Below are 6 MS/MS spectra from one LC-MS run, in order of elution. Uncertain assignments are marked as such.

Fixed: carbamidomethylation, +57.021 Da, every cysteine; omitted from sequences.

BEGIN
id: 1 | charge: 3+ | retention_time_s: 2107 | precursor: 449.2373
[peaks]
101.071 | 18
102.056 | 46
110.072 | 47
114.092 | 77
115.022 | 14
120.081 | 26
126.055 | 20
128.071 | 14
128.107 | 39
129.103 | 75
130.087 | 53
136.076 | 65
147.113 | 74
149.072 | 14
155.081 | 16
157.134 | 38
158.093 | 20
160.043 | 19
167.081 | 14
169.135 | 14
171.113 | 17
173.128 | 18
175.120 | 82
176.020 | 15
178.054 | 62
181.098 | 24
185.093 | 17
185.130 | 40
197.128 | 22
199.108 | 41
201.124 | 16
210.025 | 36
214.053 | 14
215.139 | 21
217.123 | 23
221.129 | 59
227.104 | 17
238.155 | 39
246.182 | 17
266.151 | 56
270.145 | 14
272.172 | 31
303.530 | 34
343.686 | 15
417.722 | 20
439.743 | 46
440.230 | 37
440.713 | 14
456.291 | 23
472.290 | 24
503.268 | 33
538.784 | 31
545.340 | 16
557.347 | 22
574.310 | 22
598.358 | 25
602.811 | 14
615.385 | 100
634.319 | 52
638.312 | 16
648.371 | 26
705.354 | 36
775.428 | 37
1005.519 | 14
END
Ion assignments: 175.120 is y(1) +R, 545.340 is y(4) +LKE, 775.428 is y(6) +TE, 1005.519 is y(8) +TE, 503.268 is y(8)²⁺, 538.784 is y(9)²⁺ +A, 574.310 is y(10)²⁺ +A, 602.811 is y(11)²⁺ +G, 199.108 is b(2) +(ac)-VG, 270.145 is b(3) +A, 158.093 is y(1)-NH3, 181.098 is b(2)-H2O, 114.092 is a(1), 171.113 is a(2), 102.056 is imm. E
Best candidate: (ac)-VGAATETELKER
Estimated confidence: 0.80
Next best: anything else (0.20)
Neutral mass: 1344.690 Da

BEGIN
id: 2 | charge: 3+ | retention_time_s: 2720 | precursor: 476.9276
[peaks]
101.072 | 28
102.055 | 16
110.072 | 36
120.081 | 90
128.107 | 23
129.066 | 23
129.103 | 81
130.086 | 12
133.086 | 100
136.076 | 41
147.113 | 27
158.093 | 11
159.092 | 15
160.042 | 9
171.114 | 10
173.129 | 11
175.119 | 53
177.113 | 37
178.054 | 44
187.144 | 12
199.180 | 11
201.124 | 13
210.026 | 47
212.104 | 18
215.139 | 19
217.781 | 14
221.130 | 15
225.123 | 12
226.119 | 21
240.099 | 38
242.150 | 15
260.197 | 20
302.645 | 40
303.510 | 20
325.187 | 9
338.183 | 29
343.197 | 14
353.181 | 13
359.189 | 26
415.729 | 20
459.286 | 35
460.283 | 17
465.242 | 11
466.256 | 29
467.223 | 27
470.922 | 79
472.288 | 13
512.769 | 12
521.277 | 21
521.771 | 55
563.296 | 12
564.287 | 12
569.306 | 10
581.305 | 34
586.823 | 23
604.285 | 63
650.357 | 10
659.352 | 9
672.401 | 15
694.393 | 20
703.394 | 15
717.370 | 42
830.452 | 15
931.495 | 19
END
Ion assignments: none made
Best candidate: no confident match
Neutral mass: 1427.761 Da

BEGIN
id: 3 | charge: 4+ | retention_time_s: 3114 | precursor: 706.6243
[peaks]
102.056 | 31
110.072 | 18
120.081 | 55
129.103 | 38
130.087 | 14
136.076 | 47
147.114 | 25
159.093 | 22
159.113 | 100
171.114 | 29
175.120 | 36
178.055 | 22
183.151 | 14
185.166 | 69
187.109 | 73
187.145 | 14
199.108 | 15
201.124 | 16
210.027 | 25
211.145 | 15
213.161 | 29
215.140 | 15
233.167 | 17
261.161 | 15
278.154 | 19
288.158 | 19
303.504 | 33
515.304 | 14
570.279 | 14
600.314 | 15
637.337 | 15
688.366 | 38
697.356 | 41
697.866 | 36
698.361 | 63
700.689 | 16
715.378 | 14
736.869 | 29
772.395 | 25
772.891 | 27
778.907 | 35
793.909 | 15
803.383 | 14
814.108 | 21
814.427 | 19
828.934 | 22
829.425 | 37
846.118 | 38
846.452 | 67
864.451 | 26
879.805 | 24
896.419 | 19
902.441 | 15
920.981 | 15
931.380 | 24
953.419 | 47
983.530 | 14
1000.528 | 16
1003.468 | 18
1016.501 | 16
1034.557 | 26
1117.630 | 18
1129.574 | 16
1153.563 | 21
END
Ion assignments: 175.120 is y(1) +R, 637.337 is y(5), 902.441 is y(7) +HQ, 1016.501 is y(8) +N, 1129.574 is y(9) +I, 778.907 is y(13)²⁺, 1034.557 is y(18)²⁺, 846.118 is y(22)³⁺, 879.805 is y(23)³⁺ +T, 187.109 is b(2) +SV, 288.158 is b(3) +T, 698.361 is b(14)²⁺, 159.113 is a(2), 570.279 is PHHPT internal, 102.056 is imm. E, 110.072 is imm. H, 136.076 is imm. Y, 159.093 is imm. W, 846.452 is y(22)³⁺+i
Best candidate: SVTPPHHPTSILGAWIINHQYEAVR
Estimated confidence: 0.90
Next best: none
Modifications: none
Formula: C129H195N37O35
Precursor error: +2.3 ppm
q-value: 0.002
Neutral mass: 2822.468 Da
Residues the ladder does not order: S1-V2, P4-H7, P8-L12, G13-A14, W15-I16, H19-Q20, Y21-V24

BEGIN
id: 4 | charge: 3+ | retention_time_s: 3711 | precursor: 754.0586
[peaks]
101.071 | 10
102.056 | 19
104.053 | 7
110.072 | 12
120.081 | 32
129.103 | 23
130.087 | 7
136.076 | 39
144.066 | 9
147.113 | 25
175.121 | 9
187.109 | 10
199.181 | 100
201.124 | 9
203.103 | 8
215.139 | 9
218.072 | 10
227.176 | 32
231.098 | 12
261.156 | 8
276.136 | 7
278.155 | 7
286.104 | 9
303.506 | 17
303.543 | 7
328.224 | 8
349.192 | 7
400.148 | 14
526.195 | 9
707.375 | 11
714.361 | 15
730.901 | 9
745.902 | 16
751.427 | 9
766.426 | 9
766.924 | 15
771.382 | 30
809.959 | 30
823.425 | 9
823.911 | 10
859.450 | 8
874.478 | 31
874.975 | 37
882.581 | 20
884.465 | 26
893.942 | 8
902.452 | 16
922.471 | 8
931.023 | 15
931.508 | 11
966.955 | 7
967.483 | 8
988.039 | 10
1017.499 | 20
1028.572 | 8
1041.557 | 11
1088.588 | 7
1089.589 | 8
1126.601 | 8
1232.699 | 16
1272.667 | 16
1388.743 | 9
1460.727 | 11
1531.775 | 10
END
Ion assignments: none made
Best candidate: unidentified
Neutral mass: 2259.154 Da

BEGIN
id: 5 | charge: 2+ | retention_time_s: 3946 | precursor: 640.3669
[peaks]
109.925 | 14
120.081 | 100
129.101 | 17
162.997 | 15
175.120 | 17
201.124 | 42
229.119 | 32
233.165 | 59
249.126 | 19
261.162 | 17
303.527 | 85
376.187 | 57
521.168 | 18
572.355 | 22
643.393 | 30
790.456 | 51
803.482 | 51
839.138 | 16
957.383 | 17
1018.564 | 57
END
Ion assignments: 175.120 is y(1) +R, 572.355 is y(6), 643.393 is y(7) +A, 790.456 is y(8) +F, 1018.564 is y(10) +DL, 261.162 is b(2) +FI, 376.187 is b(3) +D, 233.165 is a(2), 201.124 is ID-CO internal, 229.119 is ID internal, 120.081 is imm. F
Best candidate: FIDLFAGIGGLR picked at isotope +1
Estimated confidence: 0.99
Next best: none
Modifications: none
Formula: C61H95N15O15
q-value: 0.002
Neutral mass: 1278.719 Da (M+1 peak)
Residues the ladder does not order: F1-I2, G7-L11

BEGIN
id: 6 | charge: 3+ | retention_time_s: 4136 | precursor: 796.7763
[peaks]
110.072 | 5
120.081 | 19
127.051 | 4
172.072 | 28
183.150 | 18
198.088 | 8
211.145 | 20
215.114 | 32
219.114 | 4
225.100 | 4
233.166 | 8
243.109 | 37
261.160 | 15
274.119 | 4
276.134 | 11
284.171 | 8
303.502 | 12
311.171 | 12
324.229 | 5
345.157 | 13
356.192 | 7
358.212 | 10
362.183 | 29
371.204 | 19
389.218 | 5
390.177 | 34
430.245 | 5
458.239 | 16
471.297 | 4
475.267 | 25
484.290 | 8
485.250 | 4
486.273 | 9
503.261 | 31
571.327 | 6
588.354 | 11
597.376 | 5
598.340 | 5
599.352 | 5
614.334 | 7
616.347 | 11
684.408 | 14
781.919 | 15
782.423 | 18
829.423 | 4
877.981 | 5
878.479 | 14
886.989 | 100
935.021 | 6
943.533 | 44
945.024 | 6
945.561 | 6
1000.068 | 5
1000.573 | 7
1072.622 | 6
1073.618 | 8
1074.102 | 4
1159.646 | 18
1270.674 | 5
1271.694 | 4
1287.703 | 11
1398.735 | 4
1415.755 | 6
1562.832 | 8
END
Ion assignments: none made
Best candidate: unassigned
Neutral mass: 2387.307 Da

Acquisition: Organism: Cohnella sp. Recorded for this sample: strain: 56 VKM B-36720; genome: JAZDQE000000000; material: culture supernatant (secretome); extract: in-gel tryptic digest. For digestion, trypsin was used. The mass spectrometer used was Q Exactive HF, with HCD as the fragmentation method.